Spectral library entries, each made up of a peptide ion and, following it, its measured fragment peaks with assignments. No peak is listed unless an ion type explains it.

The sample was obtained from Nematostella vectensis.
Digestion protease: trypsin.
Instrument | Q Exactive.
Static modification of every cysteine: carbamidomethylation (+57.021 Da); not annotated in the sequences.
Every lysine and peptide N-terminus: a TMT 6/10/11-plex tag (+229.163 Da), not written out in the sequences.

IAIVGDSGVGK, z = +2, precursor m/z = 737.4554
1131.6534 Th, 18 y10;
1098.6354 Th, 2 b10;
1060.6155 Th, 12 y9;
1041.6125 Th, 5 b9;
947.5311 Th, 21 y8;
942.5453 Th, 3 b8;
885.5240 Th, 3 b7;
848.4639 Th, 25 y7;
830.4570 Th, 2 y7-H2O;
798.4888 Th, 14 b6;
791.4475 Th, 5 y6;
728.4503 Th, 3 prec-H2O²⁺;
683.4636 Th, 3 b5;
676.4164 Th, 30 y5;
626.4398 Th, 13 b4;
589.3851 Th, 6 y4;
532.3647 Th, 3 y3;
527.3737 Th, 32 b3;
499.3795 Th, 5 a3;
433.2953 Th, 19 y2;
414.2898 Th, 40 b2;
386.2954 Th, 3 a2;
376.2742 Th, 24 y1;
343.2525 Th, 33 b1;
315.2578 Th, 18 a1;
230.1693 Th, 100 intact tag
Confidence: secure

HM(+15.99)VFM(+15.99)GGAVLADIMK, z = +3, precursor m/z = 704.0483
1191.5808 Th, 9 b9;
1163.5913 Th, 5 a9;
1127.5811 Th, 6 b9-CH4SO;
1092.5143 Th, 66 b8;
1064.5184 Th, 13 a8;
1021.4774 Th, 100 b7;
1018.6119 Th, 3 y7;
993.4830 Th, 9 a7;
964.4559 Th, 28 b6;
957.4795 Th, 30 b7-CH4SO;
919.5458 Th, 17 y6;
907.4348 Th, 34 b5;
900.4579 Th, 7 b6-CH4SO;
843.4352 Th, 10 b5-CH4SO;
806.4619 Th, 33 y5;
788.4509 Th, 2 y5-H2O;
760.3994 Th, 34 b4;
735.4257 Th, 34 y4;
732.4047 Th, 14 a4;
696.4012 Th, 5 b4-CH4SO;
620.3987 Th, 28 y3;
613.3311 Th, 33 b3;
585.3367 Th, 20 a3;
549.3325 Th, 3 b3-CH4SO;
514.2631 Th, 10 b2;
507.3151 Th, 65 y2;
502.2366 Th, 3 b7-H2O²⁺;
450.2663 Th, 3 b2-CH4SO;
399.2222 Th, 3 internal VLAD;
376.2747 Th, 49 y1;
367.2285 Th, 10 b1;
339.2349 Th, 3 a1;
333.1216 Th, 4 internal M(+15.99)GGA;
300.1547 Th, 10 internal LAD;
262.0851 Th, 6 internal M(+15.99)GG;
230.1696 Th, 41 intact tag;
213.1591 Th, 6 internal VL;
205.0637 Th, 9 internal M(+15.99)G;
186.0870 Th, 3 internal GGA;
185.1644 Th, 6 internal VL-CO;
185.1280 Th, 4 internal LA;
157.1332 Th, 4 internal LA-CO;
120.0807 Th, 12 immonium F;
110.0713 Th, 9 immonium H
Confidence: secure

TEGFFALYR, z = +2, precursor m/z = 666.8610
1002.5009 Th, 21 y8;
995.5358 Th, 30 b7;
984.4937 Th, 3 y8-H2O;
967.5395 Th, 6 a7;
882.4520 Th, 84 b6;
873.4578 Th, 37 y7;
864.4434 Th, 3 b6-H2O;
854.4573 Th, 9 a6;
816.4371 Th, 5 y6;
811.4152 Th, 61 b5;
783.4189 Th, 11 a5;
669.3698 Th, 7 y5;
664.3470 Th, 52 b4;
657.8540 Th, 9 prec-H2O²⁺;
636.3528 Th, 14 a4;
522.3012 Th, 7 y4;
517.2795 Th, 14 b3;
505.2736 Th, 3 y4-NH3;
460.2586 Th, 18 b2;
451.2651 Th, 5 y3;
434.2375 Th, 7 y3-NH3;
432.2634 Th, 8 a2;
423.2012 Th, 5 internal GFFA;
366.1802 Th, 3 internal FFA;
352.1646 Th, 4 internal GFF;
338.1808 Th, 8 y2;
334.1378 Th, 3 internal EGF;
331.2164 Th, 17 b1;
321.1542 Th, 33 y2-NH3;
303.2215 Th, 13 a1;
277.1530 Th, 4 internal LY;
249.1586 Th, 9 internal LY-CO;
230.1692 Th, 66 intact tag;
219.1116 Th, 3 internal FA;
175.1182 Th, 100 y1;
158.0917 Th, 25 y1-NH3;
157.1077 Th, 4 y1-H2O;
136.0751 Th, 59 immonium Y;
120.0805 Th, 56 immonium F;
112.0865 Th, 13 immonium R-NH3
Confidence: secure